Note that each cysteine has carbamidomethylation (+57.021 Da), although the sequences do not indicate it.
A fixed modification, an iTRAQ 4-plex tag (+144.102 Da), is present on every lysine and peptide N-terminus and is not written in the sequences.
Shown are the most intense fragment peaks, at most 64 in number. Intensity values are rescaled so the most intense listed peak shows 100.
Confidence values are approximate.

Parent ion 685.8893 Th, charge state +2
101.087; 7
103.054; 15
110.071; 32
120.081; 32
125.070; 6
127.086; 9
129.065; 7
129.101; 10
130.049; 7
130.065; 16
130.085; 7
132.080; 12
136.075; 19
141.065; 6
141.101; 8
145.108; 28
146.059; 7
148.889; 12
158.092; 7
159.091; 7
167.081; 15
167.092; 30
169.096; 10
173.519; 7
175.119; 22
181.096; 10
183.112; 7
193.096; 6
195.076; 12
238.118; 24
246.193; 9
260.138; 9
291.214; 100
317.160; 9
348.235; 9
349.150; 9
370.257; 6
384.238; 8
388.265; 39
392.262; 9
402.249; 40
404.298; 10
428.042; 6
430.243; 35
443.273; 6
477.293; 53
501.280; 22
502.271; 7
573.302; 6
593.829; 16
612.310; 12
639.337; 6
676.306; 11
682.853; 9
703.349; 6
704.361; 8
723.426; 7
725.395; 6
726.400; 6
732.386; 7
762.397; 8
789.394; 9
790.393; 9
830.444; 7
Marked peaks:
y_1 +R	175.119
y_6	723.426
b_1 +D	260.138
b_2 +G	317.160
b_3 +L	430.243
b_4 +A	501.280
b_6 +FN	762.397
y_1-NH3	158.092
a_3	402.249
immonium H	110.071
immonium F	120.081
intact tag	145.108
Top candidate: DGLAFNALIHR (high)
Modified residues: only the fixed ones
Elemental formula: C59[13C]3H99N18[15N]O16
Intensity explained: 28%
Bonds covered: 7 of 10
Residues the ladder does not order: A7-H10

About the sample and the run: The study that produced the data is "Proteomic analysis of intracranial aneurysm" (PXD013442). The origin of the sample is Homo sapiens. Protease: trypsin. Run on LTQ Orbitrap, fragmented with HCD.